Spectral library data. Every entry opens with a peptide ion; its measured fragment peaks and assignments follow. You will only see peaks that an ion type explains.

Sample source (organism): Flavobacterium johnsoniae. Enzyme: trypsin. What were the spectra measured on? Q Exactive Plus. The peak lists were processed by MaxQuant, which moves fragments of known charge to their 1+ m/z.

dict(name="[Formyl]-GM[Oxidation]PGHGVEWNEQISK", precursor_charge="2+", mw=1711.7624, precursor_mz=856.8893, mz=[1712.762, 740.858, 1189.592, 234.144, 147.112, 663.828, 233.058, 129.102, 680.283, 1033.486, 1238.479, 581.213, 369.125, 475.281], intensity=[100, 19, 18, 17, 13, 12, 9, 8, 8, 8, 6, 5, 5, 5], annotation=["p", "y13 2+", "y10", "y2", "y1", "y11 2+", "b2", "y1-H2O", "b7", "y8", "b11", "b6", "b4-H2O", "y4"])
Posterior probability: 0.85